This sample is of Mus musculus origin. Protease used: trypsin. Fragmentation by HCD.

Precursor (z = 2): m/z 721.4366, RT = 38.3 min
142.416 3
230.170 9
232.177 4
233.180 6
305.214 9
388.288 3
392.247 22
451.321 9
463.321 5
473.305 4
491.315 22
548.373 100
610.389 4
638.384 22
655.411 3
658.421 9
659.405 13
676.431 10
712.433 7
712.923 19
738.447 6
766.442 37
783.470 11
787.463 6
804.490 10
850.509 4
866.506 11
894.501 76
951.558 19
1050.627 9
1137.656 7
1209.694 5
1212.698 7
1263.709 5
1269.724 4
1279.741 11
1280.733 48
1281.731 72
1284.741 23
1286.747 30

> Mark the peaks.
451.32: y1, 548.37: y2, 676.43: y3, 804.49: y4, 951.56: y5, 1050.63: y6, 392.25: b1, 491.32: b2, 638.38: b3, 766.44: b4, 894.50: b5, 658.42: y3-18, 659.41: y3-17, 787.46: y4-17, 473.31: b2-18, 463.32: a2, 610.39: a3, 738.45: a4, 866.51: a5, 712.43: parent-18^2, 712.92: parent-17^2, 305.21: tag ion

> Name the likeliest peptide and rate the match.
[TMTpro]-SVFQQPK[TMTpro]
Confidence in the match: confident

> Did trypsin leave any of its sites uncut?
None.